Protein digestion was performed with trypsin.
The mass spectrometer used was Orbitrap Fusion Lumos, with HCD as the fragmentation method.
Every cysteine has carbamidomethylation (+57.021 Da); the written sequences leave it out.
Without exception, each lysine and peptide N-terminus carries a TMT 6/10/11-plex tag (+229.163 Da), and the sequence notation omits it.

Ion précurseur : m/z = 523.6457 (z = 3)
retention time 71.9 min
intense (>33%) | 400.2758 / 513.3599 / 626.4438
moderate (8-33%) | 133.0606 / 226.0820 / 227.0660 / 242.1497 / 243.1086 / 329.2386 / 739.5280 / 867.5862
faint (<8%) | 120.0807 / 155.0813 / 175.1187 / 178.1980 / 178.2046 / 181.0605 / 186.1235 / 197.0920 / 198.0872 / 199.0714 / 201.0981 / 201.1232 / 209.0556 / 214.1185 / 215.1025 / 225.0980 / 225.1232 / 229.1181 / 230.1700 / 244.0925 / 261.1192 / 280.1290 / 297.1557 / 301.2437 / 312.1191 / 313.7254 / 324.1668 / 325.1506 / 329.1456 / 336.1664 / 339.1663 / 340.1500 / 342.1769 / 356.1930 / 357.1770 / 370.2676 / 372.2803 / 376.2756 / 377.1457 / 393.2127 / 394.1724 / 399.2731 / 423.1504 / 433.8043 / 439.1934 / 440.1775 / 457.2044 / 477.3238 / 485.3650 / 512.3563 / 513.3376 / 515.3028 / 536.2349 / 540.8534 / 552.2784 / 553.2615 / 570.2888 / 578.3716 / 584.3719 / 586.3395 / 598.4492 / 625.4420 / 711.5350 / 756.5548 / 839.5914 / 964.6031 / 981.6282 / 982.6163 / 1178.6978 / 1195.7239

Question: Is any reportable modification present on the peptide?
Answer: No modifications to list.

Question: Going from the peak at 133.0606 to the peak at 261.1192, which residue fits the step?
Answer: Delta = 128.0586; match: glutamine (Q) (residue mass 128.0586).

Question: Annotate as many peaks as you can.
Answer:
- y1, 133.06
- y2, 261.12
- b1, 329.24
- b2, 400.28
- b3, 513.36
- b4, 626.44
- b5, 739.53
- b6, 867.59
- b7, 981.63
- b9, 1195.72
- y2-H2O, 243.11
- y2-NH3, 244.09
- y3-H2O, 356.19
- y3-NH3, 357.18
- y5-H2O, 570.29
- b7-NH3, 964.60
- b9-NH3, 1178.70
- a1, 301.24
- a2, 372.28
- a3, 485.37
- a4, 598.45
- a5, 711.54
- a6, 839.59
- NV-CO internal, 186.12
- DL-CO internal, 201.12
- NV internal, 214.12
- VD internal, 215.10
- DL internal, 229.12
- LQ internal, 242.15
- NVD internal, 329.15
- QNV internal, 342.18
- QNVD internal, 457.20
- intact tag, 230.17

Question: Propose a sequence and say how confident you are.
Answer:
* VALILQNVDLQN (99%)

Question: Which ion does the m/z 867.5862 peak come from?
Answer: The annotation at m/z 867.5862 is b6, which stands for the first 6 residues (VALILQ), charge 1+.

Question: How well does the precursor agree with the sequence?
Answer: The error is +1.0 ppm, given a calculated m/z of 523.6452.